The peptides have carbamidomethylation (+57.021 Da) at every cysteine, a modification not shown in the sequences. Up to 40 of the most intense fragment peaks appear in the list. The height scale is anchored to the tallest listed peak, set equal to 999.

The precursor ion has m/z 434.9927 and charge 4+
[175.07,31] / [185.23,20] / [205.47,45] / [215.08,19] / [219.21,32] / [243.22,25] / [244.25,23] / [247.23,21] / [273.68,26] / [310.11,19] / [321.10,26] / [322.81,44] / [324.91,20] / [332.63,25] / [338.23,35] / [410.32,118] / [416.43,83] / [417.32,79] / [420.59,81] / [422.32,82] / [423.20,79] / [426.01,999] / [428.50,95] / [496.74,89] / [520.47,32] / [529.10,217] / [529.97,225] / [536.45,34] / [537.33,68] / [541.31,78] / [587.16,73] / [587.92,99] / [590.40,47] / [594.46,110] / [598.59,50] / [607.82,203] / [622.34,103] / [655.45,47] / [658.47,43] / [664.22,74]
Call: GR(+10)NPQTGK(+8)EIDIPASK(+8), 70%
Observed mass: 1735.942 Da
Fragment matches: 338.23 b3, 410.32 y4, 420.59 b8-H2O^2+ or b8-NH3^2+, 537.33 y10^2+, 587.92 y11^2+, 607.82 b11^2+

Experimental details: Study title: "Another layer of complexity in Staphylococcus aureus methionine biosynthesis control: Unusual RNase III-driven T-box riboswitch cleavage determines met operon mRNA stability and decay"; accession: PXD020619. The biological material was derived from Staphylococcus aureus subsp. aureus str. Newman. Recorded for this sample: strain: Newman; material: cells; medium: chemically defined medium without methionine; treatment: methionine addition after methionine deprivation; dose: 10 mM methionine. The sample was digested using trypsin. Fragment masses are of low resolution, good to about 0.5 m/z.